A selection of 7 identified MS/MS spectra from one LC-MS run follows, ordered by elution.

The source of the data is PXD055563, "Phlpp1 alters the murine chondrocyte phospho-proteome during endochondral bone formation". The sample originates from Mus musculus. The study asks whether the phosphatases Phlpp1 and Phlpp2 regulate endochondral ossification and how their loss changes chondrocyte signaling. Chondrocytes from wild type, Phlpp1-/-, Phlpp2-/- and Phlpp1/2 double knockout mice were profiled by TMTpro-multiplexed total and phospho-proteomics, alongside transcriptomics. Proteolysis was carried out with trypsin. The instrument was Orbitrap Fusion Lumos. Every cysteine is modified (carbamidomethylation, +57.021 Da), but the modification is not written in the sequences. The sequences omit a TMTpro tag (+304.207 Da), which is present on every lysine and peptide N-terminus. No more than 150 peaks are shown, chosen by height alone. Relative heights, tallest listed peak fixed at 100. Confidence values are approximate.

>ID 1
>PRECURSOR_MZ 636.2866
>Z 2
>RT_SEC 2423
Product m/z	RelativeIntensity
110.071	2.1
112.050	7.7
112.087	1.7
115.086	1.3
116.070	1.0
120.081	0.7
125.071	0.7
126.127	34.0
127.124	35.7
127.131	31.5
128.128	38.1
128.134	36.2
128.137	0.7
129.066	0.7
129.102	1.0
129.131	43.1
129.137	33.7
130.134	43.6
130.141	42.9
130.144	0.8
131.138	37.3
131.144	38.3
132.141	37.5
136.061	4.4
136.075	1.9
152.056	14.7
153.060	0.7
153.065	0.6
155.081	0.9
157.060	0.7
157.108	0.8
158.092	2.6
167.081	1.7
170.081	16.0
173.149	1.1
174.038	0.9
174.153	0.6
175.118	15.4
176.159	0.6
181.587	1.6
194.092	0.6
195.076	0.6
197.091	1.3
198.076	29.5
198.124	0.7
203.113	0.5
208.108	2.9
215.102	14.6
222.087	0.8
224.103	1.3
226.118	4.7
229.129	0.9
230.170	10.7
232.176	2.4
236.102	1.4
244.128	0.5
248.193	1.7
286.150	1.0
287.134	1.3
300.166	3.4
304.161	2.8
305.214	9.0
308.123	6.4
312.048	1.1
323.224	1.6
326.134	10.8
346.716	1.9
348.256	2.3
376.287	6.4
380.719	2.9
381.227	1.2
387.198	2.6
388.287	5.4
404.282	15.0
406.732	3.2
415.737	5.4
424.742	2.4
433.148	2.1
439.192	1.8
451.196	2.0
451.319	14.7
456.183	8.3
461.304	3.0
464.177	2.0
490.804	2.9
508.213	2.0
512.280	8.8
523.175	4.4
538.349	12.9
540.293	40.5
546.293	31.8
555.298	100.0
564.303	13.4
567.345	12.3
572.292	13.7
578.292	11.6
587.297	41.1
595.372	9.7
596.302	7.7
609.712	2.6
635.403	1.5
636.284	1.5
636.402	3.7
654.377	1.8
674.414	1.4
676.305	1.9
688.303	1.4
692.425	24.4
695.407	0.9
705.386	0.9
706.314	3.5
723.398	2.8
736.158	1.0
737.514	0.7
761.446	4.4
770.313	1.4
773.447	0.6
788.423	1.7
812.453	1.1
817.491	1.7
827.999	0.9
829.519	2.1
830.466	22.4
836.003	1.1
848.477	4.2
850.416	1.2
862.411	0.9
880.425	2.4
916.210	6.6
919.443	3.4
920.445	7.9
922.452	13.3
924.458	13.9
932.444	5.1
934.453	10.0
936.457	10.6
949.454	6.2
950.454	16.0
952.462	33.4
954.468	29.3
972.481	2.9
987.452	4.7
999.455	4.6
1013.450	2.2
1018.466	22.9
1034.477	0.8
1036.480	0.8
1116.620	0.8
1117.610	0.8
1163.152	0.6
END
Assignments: {"130.134": "tag reporter", "129.131": "tag reporter", "130.141": "tag reporter", "587.297": "parent-H3PO4 2+", "131.144": "tag reporter", "128.128": "tag reporter", "132.141": "tag reporter", "131.138": "tag reporter", "128.134": "tag reporter", "127.124": "tag reporter", "126.127": "tag reporter", "129.137": "tag reporter", "127.131": "tag reporter", "175.118": "y1", "404.282": "b1", "567.345": "b2", "305.214": "intact tag", "376.287": "a1", "723.398": "b4-H3PO4", "304.161": "y2", "387.198": "y3-CH4SO", "158.092": "y1-NH3", "451.196": "y3", "136.075": "immonium Y", "654.377": "b3", "112.087": "immonium R-NH3", "636.284": "parent 2+", "770.313": "y6-H3PO4", "287.134": "y2-NH3", "286.150": "y2-H2O", "130.144": "tag reporter", "157.108": "y1-H2O", "128.137": "tag reporter"}
Hits:
1. VYSS[Phospho]M[Oxidation]ER [0.85]

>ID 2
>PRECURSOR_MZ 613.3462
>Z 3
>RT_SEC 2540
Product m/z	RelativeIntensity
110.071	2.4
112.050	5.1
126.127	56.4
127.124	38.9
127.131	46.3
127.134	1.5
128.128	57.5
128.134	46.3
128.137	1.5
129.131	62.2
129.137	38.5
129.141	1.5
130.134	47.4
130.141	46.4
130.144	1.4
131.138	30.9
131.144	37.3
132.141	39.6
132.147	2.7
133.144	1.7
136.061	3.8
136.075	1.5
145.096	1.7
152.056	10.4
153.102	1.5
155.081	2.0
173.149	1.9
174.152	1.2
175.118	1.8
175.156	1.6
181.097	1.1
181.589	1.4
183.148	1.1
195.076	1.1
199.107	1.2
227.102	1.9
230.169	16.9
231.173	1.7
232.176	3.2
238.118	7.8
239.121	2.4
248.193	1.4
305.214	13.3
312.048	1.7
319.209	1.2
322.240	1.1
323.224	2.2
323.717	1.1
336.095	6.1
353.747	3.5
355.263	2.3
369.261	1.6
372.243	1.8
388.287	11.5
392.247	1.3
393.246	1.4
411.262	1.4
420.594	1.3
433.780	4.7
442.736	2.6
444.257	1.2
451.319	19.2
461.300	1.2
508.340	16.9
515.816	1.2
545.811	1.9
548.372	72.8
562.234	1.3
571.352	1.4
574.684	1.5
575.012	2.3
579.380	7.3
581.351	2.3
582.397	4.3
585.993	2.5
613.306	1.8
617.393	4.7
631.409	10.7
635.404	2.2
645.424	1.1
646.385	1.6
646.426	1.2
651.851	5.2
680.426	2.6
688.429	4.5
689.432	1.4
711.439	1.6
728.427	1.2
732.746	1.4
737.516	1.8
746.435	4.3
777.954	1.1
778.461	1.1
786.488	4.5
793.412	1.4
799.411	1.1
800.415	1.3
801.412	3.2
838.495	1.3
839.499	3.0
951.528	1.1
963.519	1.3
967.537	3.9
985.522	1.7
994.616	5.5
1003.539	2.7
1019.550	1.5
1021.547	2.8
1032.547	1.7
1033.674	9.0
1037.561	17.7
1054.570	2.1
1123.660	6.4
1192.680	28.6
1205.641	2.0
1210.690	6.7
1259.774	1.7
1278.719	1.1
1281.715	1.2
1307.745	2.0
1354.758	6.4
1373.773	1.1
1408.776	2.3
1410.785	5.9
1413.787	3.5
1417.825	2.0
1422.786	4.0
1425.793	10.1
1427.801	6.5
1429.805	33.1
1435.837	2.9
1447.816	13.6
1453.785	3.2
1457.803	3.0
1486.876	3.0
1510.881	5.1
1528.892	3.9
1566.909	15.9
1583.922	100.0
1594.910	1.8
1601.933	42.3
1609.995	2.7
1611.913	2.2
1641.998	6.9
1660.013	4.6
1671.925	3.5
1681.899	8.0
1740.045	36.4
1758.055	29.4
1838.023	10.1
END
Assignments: {"548.372": "y2", "129.131": "tag reporter", "128.128": "tag reporter", "126.127": "tag reporter", "130.134": "tag reporter", "130.141": "tag reporter", "128.134": "tag reporter", "127.131": "tag reporter", "132.141": "tag reporter", "127.124": "tag reporter", "129.137": "tag reporter", "131.144": "tag reporter", "131.138": "tag reporter", "1192.680": "b5-H3PO4", "451.319": "y1", "305.214": "intact tag", "1838.023": "parent", "1123.660": "b4", "994.616": "b3", "433.780": "b2 2+", "617.393": "y3-H3PO4", "746.435": "y4-H3PO4", "1003.539": "y6-H3PO4", "132.147": "tag reporter", "737.516": "b1", "133.144": "tag reporter", "369.261": "b1 2+", "128.137": "tag reporter", "127.134": "tag reporter", "129.141": "tag reporter", "130.144": "tag reporter"}
Hits:
1. KEQES[Phospho]PK [0.99]

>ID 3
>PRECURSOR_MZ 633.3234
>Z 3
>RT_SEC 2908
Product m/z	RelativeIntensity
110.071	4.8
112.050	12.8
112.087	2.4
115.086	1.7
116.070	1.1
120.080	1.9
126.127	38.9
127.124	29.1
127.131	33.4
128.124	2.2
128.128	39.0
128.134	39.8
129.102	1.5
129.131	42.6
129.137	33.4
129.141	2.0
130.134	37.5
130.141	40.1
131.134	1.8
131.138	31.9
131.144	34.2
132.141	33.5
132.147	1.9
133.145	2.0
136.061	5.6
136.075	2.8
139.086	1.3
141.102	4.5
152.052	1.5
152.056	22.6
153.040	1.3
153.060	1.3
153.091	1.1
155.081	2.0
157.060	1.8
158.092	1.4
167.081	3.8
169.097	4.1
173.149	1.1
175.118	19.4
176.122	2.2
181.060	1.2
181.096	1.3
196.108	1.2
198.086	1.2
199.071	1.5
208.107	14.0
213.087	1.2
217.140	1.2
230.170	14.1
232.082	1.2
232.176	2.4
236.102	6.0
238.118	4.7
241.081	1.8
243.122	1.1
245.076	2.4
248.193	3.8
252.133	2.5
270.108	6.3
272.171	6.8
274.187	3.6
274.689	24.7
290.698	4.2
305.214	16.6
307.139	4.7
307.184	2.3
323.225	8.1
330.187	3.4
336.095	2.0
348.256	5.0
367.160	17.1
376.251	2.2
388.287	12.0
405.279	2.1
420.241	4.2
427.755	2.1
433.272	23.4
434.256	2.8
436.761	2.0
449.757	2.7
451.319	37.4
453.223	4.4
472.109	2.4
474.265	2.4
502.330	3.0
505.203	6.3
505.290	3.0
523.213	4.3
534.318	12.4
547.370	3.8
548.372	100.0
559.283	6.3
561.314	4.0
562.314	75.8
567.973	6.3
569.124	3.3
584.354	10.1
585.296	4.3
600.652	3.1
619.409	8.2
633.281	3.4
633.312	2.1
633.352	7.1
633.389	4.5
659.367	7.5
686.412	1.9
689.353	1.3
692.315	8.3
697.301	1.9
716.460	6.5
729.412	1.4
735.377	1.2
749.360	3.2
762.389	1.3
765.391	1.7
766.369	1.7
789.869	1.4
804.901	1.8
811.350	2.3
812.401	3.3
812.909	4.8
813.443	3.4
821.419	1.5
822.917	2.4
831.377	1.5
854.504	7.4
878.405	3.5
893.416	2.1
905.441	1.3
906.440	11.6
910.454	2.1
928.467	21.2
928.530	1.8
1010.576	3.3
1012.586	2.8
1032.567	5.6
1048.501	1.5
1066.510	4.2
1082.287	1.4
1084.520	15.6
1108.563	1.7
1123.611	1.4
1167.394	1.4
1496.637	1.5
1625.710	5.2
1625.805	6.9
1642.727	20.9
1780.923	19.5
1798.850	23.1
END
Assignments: {"548.372": "y2", "562.314": "b2", "129.131": "tag reporter", "130.141": "tag reporter", "128.134": "tag reporter", "128.128": "tag reporter", "126.127": "tag reporter", "130.134": "tag reporter", "451.319": "y1", "131.144": "tag reporter", "132.141": "tag reporter", "127.131": "tag reporter", "129.137": "tag reporter", "131.138": "tag reporter", "127.124": "tag reporter", "274.689": "y2 2+", "433.272": "b1", "928.467": "b6", "367.160": "int. PPGD", "305.214": "intact tag", "1084.520": "b8-H3PO4", "534.318": "a2", "619.409": "y3", "659.367": "b3", "716.460": "y4", "270.108": "int. PGD", "141.102": "int. PA-CO", "169.097": "int. PA", "813.443": "b5", "252.133": "int. PPG", "128.124": "tag reporter", "910.454": "b6-H2O", "405.279": "a1", "155.081": "int. PG", "336.095": "int. S[Phospho]PA", "129.141": "tag reporter", "133.145": "tag reporter", "436.761": "y6-H3PO4 2+", "132.147": "tag reporter", "131.134": "tag reporter"}
Hits:
1. QEPPGDSS[Phospho]PAPK [0.85]
2. QEPPGDS[Phospho]SPAPK [0.15]
The site of the modification is ambiguous.

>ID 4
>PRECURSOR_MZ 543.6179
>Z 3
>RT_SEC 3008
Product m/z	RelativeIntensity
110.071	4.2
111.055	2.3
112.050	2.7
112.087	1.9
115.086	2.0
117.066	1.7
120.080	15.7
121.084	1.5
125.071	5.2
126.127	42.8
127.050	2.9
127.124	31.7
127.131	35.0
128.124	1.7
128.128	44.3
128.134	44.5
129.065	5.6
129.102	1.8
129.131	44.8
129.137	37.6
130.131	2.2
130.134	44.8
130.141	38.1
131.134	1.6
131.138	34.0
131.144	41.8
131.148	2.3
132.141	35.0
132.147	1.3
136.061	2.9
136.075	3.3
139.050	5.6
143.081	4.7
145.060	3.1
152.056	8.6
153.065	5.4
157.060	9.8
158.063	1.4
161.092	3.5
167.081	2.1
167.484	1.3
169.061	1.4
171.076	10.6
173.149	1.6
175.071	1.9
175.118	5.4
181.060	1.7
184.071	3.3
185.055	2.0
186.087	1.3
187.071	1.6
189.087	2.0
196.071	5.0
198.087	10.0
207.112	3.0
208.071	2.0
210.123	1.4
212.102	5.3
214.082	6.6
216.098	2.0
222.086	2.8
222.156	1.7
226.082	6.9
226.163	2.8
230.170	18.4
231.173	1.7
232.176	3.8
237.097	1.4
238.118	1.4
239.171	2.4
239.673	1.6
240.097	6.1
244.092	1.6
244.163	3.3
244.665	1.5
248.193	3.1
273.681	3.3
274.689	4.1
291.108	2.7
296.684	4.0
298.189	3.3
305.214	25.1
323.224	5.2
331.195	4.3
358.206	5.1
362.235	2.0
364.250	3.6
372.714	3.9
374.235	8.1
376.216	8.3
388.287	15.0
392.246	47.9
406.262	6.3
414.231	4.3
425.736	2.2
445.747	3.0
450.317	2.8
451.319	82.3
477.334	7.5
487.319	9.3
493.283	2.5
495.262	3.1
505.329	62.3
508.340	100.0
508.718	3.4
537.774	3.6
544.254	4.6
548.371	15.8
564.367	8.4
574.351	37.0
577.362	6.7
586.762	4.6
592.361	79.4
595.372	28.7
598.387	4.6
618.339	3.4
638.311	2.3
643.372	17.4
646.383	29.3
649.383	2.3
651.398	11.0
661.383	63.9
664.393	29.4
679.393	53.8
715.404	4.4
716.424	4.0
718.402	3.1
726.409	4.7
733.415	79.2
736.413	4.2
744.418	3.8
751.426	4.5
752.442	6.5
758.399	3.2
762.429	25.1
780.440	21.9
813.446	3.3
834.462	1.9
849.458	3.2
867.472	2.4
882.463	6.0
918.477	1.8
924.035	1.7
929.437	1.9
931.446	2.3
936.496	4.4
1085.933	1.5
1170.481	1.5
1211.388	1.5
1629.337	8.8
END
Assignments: {"508.340": "y2", "451.319": "y1", "592.361": "b3", "661.383": "b4-H2O", "505.329": "b2", "679.393": "b4", "392.246": "b1", "130.134": "tag reporter", "129.131": "tag reporter", "128.134": "tag reporter", "128.128": "tag reporter", "126.127": "tag reporter", "131.144": "tag reporter", "130.141": "tag reporter", "129.137": "tag reporter", "574.351": "b3-H2O", "127.131": "tag reporter", "132.141": "tag reporter", "131.138": "tag reporter", "127.124": "tag reporter", "664.393": "y4-H3PO4", "595.372": "y3", "305.214": "intact tag", "762.429": "b5-H2O", "780.440": "b5", "651.398": "a4", "171.076": "int. ST-H2O", "157.060": "int. SS-H2O", "487.319": "b2-H2O", "564.367": "a3", "376.216": "y5-H3PO4 2+", "477.334": "a2", "577.362": "y3-H2O", "752.442": "a5", "751.426": "y5-H3PO4", "936.496": "b7-H3PO4", "364.250": "a1", "161.092": "int. ST-CO", "298.189": "y3 2+", "849.458": "b6-H2O", "145.060": "int. SG", "127.050": "int. SG-H2O", "226.163": "y1 2+", "867.472": "b6", "131.148": "tag reporter", "130.131": "tag reporter", "189.087": "int. ST", "175.071": "int. SS", "117.066": "int. SG-CO", "128.124": "tag reporter", "131.134": "tag reporter", "158.063": "int. SS-H2O iso1", "132.147": "tag reporter"}
Hits:
1. SLSSTSS[Phospho]SGK [0.98]

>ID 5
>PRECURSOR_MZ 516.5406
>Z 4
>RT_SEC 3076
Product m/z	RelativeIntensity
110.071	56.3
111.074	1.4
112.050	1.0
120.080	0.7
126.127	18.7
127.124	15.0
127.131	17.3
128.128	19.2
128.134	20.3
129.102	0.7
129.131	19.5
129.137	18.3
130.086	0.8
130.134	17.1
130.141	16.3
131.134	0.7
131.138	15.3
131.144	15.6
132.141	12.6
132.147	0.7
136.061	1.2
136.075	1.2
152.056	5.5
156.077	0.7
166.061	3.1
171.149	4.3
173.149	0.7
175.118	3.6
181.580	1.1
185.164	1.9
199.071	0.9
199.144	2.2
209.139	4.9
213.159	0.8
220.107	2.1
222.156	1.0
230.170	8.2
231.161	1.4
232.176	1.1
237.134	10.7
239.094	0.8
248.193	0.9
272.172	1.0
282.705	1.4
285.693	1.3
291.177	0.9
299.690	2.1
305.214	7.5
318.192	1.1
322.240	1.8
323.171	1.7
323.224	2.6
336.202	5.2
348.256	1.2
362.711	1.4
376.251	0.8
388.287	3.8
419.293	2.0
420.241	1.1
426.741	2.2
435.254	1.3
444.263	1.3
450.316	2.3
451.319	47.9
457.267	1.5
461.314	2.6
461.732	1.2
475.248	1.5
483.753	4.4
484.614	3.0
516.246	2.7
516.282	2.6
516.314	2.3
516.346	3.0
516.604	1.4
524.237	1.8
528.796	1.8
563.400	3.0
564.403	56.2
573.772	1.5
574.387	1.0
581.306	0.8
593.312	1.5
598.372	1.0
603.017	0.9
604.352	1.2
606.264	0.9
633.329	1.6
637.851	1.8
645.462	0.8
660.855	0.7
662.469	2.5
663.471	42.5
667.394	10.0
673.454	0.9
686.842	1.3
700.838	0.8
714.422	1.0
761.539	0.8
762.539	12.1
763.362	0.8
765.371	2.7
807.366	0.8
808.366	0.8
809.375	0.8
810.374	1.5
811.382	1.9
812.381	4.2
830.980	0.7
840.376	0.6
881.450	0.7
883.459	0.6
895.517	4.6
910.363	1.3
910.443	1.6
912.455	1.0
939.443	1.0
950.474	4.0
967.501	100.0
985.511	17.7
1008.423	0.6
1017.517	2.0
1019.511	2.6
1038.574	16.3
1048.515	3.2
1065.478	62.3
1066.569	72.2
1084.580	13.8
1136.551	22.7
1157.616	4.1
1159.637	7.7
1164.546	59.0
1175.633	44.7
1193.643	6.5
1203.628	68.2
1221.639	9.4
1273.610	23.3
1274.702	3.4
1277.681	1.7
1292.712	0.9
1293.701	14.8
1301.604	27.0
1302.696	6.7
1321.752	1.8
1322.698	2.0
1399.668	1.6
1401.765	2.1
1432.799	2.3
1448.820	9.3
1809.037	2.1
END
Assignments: {"967.501": "b6-H3PO4", "1066.569": "b7-H3PO4", "1203.628": "b8-H3PO4", "1065.478": "b6", "1164.546": "b7", "110.071": "immonium H", "564.403": "y2", "451.319": "y1", "663.471": "y3", "1301.604": "b8", "1273.610": "a8", "1136.551": "a7", "128.134": "tag reporter", "129.131": "tag reporter", "128.128": "tag reporter", "126.127": "tag reporter", "129.137": "tag reporter", "127.131": "tag reporter", "130.134": "tag reporter", "130.141": "tag reporter", "131.144": "tag reporter", "131.138": "tag reporter", "127.124": "tag reporter", "132.141": "tag reporter", "762.539": "y4", "237.134": "int. VH", "667.394": "b3-H3PO4", "305.214": "intact tag", "1302.696": "b9-H3PO4", "336.202": "int. VHV", "209.139": "int. VH-CO", "171.149": "int. VV-CO", "765.371": "b3", "461.314": "b1", "426.741": "b5-H3PO4 2+", "199.144": "int. VV", "299.690": "b2 2+", "1401.765": "b10-H3PO4", "185.164": "int. VL-CO", "524.237": "b6-H2O 2+", "573.772": "b7-H2O 2+", "231.161": "b1 2+", "282.705": "y2 2+", "111.074": "immonium H iso1", "362.711": "b4-H3PO4 2+", "598.372": "b2", "291.177": "b2-NH3 2+", "213.159": "int. VL", "645.462": "y3-H2O", "700.838": "b9 2+", "132.147": "tag reporter", "131.134": "tag reporter"}
Hits:
1. RHS[Phospho]GQDVHVVLK [0.99]

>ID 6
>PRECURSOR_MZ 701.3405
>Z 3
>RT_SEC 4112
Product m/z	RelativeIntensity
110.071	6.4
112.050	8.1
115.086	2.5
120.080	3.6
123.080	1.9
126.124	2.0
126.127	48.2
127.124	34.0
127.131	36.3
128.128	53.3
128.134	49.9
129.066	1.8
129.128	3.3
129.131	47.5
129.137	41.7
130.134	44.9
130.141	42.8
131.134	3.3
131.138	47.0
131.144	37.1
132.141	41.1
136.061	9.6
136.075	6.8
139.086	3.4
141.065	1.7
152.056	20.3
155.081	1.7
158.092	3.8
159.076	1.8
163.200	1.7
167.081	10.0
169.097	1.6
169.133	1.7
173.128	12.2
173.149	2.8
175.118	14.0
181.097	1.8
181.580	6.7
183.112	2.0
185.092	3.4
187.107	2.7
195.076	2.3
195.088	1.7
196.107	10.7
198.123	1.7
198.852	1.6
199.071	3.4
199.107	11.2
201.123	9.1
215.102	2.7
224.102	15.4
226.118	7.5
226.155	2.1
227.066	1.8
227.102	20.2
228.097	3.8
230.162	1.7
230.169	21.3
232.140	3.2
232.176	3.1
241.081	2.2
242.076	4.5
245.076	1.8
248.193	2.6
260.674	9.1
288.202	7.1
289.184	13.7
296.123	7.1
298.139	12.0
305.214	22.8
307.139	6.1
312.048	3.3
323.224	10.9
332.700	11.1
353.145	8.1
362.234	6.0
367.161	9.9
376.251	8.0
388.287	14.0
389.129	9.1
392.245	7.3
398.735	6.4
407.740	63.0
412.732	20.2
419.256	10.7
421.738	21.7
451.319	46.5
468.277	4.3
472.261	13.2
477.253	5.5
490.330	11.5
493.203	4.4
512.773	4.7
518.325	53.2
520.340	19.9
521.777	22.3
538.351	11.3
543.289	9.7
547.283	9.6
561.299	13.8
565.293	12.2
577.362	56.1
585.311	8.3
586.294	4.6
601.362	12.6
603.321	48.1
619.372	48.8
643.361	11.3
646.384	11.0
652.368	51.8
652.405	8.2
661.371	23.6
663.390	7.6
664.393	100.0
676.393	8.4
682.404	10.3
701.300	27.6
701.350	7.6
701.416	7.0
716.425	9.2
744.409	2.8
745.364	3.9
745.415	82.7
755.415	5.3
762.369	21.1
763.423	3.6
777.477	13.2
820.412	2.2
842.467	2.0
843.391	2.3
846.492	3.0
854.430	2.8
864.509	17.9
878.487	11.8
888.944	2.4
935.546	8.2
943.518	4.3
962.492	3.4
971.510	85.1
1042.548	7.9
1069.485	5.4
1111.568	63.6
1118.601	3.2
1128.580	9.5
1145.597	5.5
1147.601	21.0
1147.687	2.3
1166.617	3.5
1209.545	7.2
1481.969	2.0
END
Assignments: {"664.393": "y4-H3PO4", "971.510": "b8-H3PO4", "745.415": "b6-H3PO4", "577.362": "y3-H3PO4", "128.128": "tag reporter", "518.325": "b3", "128.134": "tag reporter", "619.372": "b4", "126.127": "tag reporter", "129.131": "tag reporter", "131.138": "tag reporter", "451.319": "y1", "130.134": "tag reporter", "130.141": "tag reporter", "129.137": "tag reporter", "132.141": "tag reporter", "131.144": "tag reporter", "127.131": "tag reporter", "127.124": "tag reporter", "305.214": "intact tag", "762.369": "y4", "227.102": "int. PE", "520.340": "y2-H3PO4", "864.509": "y6-H3PO4", "289.184": "y3-H3PO4 2+", "777.477": "y5-H3PO4", "601.362": "b4-H2O", "173.128": "int. VT-CO", "298.139": "int. PEA", "490.330": "a3", "199.107": "int. PE-CO", "332.700": "y4-H3PO4 2+", "419.256": "b2", "201.123": "int. VT", "260.674": "y2-H3PO4 2+", "676.393": "b5", "935.546": "y7-H3PO4", "1042.548": "b9-H3PO4", "1209.545": "b10-H2O", "362.234": "b1", "1069.485": "b8", "468.277": "y7-H3PO4 2+", "962.492": "y6", "129.128": "tag reporter", "131.134": "tag reporter", "843.391": "b6", "183.112": "int. VT-H2O", "126.124": "tag reporter", "842.467": "b7-H3PO4", "159.076": "int. TG", "141.065": "int. TG-H2O"}
Hits:
1. GGVTGS[Phospho]PEASISGS[Phospho]K [0.98]

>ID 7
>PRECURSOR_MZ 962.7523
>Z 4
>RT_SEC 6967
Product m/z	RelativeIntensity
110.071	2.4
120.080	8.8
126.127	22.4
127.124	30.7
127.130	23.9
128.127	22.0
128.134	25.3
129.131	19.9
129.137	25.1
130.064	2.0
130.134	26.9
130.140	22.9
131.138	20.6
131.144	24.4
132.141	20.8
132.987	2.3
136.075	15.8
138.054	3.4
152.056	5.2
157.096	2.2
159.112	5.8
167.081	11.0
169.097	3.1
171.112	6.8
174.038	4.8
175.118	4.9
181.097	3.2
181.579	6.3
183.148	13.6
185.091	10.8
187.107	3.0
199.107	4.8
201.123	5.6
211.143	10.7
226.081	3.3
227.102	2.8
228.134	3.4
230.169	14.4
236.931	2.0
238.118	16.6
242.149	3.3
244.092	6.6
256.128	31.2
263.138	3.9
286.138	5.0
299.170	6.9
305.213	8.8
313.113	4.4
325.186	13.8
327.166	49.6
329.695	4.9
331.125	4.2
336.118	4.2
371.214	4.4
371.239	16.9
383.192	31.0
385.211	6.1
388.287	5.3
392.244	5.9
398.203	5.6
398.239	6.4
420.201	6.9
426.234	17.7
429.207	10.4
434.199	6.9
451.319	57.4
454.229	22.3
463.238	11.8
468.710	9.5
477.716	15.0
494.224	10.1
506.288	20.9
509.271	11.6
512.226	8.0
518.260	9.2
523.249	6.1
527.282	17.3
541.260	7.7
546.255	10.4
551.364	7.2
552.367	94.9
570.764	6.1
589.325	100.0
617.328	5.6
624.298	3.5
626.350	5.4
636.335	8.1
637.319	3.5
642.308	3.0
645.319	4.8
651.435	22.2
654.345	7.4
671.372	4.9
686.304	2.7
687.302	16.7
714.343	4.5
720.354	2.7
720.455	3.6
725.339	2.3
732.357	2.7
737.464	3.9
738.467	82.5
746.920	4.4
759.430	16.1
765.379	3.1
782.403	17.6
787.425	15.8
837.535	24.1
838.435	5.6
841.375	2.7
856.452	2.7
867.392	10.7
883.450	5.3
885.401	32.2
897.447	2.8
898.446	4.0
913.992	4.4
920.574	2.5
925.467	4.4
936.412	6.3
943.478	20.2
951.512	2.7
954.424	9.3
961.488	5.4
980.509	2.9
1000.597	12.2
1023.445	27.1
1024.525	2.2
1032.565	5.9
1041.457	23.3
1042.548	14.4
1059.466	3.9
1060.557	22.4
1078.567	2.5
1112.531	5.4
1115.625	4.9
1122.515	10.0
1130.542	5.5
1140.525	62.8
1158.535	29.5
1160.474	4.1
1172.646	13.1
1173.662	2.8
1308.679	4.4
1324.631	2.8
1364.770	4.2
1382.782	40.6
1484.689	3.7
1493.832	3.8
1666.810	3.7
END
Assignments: {"589.325": "b3-H3PO4", "552.367": "y2", "738.467": "y4", "1140.525": "b8-H2O", "451.319": "y1", "327.166": "int. PSAA", "1382.782": "y10", "885.401": "b5", "256.128": "int. PSA", "383.192": "int. PLGD", "127.124": "tag reporter", "1158.535": "b8", "130.134": "tag reporter", "128.134": "tag reporter", "129.137": "tag reporter", "131.144": "tag reporter", "837.535": "y5", "127.130": "tag reporter", "1041.457": "b7-H2O", "130.140": "tag reporter", "126.127": "tag reporter", "1060.557": "b8-H3PO4", "454.229": "int. PLNE", "651.435": "y3", "128.127": "tag reporter", "506.288": "b2", "132.141": "tag reporter", "131.138": "tag reporter", "129.131": "tag reporter", "426.234": "int. TPLN", "527.282": "int. PSAAVT", "687.302": "b3", "238.118": "int. PSA-H2O", "787.425": "b5-H3PO4", "136.075": "immonium Y", "325.186": "int. PLN", "183.148": "int. PL-CO", "1172.646": "y8", "1000.597": "y6", "167.081": "int. PS-H2O", "185.091": "int. PS", "867.392": "b5-H2O", "211.143": "int. PL", "546.255": "int. PLGDY", "954.424": "b6-H2O", "305.213": "intact tag", "541.260": "int. PLNES", "654.345": "int. PLNESL", "171.112": "int. AV", "244.092": "int. NE", "392.244": "b1", "159.112": "int. SV-CO", "201.123": "int. VT", "1130.542": "a8", "286.138": "int. PTS", "1115.625": "y7", "645.319": "int. PLGDYV", "199.107": "int. PT", "313.113": "int. NES-H2O", "746.920": "y11-H2O 2+", "336.118": "int. GDY", "1364.770": "y10-H2O", "331.125": "int. NES", "263.138": "int. YV", "1059.466": "b7", "1666.810": "b14-H2O", "1484.689": "b12", "720.455": "y4-H2O", "228.134": "int. LN", "226.081": "int. NE-H2O", "242.149": "int. LQ", "181.097": "int. PT-H2O", "169.097": "int. SV-H2O", "187.107": "int. SV", "157.096": "int. PS-CO"}
Hits:
1. SNT[Phospho]PTSSVPSAAVTPLNESLQPLGDYVSVTK [0.90]